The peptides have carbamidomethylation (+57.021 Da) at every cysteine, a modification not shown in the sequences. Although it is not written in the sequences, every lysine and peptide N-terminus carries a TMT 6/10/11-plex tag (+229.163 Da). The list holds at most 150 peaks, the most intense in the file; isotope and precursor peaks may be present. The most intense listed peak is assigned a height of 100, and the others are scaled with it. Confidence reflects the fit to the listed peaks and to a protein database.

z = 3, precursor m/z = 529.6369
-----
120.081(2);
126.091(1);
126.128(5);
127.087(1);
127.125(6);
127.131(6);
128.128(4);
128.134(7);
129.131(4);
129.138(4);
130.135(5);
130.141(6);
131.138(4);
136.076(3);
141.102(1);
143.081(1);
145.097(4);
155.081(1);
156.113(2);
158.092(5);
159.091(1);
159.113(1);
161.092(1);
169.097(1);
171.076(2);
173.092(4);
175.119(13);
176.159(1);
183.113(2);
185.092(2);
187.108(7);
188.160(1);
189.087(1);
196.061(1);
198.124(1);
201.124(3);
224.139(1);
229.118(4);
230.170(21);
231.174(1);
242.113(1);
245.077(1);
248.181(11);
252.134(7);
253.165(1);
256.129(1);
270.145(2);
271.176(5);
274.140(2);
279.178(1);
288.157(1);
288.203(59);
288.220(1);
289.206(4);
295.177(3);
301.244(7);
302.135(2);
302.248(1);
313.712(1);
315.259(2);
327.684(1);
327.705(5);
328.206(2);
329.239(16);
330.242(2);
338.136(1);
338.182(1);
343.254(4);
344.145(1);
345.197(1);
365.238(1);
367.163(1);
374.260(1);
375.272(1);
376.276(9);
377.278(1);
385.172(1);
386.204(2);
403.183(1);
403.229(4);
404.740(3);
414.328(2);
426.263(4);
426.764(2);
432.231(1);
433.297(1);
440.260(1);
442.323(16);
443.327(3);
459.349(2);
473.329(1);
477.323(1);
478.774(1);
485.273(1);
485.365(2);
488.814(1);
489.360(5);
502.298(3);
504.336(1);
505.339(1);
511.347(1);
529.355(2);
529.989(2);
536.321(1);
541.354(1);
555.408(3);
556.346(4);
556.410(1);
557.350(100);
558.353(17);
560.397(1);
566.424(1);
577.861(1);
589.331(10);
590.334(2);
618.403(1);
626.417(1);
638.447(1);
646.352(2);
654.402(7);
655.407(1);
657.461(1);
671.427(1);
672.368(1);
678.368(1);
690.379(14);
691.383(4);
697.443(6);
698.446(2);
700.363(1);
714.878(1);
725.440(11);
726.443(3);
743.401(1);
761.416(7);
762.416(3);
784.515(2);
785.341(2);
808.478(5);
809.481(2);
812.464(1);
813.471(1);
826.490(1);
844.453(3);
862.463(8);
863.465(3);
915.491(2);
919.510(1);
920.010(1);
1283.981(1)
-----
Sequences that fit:
  VIDPATATSVDLR, high, 99%
Precursor error: +0.7 ppm; Backbone bonds with an ion: 12 of 12; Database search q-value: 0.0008
Interpreted peaks: 126.13: tag reporter; 127.13: tag reporter; 127.13: tag reporter; 128.13: tag reporter; 128.13: tag reporter; 129.13: tag reporter; 129.14: tag reporter; 130.14: tag reporter; 130.14: tag reporter; 131.14: tag reporter; 141.10: int. PA-CO; 145.10: int. AT-CO; 155.08: int. AT-H2O; 158.09: y1-NH3; 159.11: int. SV-CO; 161.09: int. TS-CO; 169.10: int. PA; 171.08: int. TS-H2O; 173.09: int. AT; 175.12: y1; 187.11: int. SV; 189.09: int. TS; 201.12: int. ID-CO; 229.12: int. ID; 230.17: whole tag; 231.17: whole tag M+1; 252.13: int. PAT-H2O; 256.13: int. TAT-H2O; 270.15: int. PAT; 271.18: y2-NH3; 274.14: int. TAT; 288.16: int. TSV; 288.20: y2; 289.21: y2 M+1; 301.24: a1; 302.14: int. SVD; 302.25: a1 M+1; 329.24: b1; 330.24: b1 M+1; 385.17: int. DPAT; 386.20: y3-NH3; 403.18: int. TSVD; 403.23: y3; 414.33: a2; 442.32: b2; 443.33: b2 M+1; 485.27: y4-NH3; 502.30: y4; 557.35: b3; 558.35: b3 M+1; 589.33: y5; 590.33: y5 M+1; 654.40: b4; 655.41: b4 M+1; 672.37: y6-H2O; 690.38: y6; 691.38: y6 M+1; 697.44: a5; 698.45: a5 M+1; 725.44: b5; 726.44: b5 M+1; 743.40: y7-H2O; 761.42: y7; 762.42: y7 M+1; 808.48: b6-H2O; 809.48: b6-H2O M+1; 826.49: b6; 844.45: y8-H2O; 862.46: y8; 863.47: y8 M+1; 915.49: y9-H2O

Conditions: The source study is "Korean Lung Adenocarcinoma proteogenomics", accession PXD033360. The sample under study is from Homo sapiens. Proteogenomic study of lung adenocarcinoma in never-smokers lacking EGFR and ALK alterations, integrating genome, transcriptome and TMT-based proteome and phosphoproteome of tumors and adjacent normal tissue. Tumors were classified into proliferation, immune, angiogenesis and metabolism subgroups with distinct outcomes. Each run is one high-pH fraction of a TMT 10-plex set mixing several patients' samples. The sample: material: lung tissue; clinical group: never-smoker lung adenocarcinoma without EGFR or ALK alteration; extract: tryptic peptides, high-pH reversed-phase fraction, global proteome; fraction: 10. Digestion was done with trypsin. Measured on Q Exactive (HCD).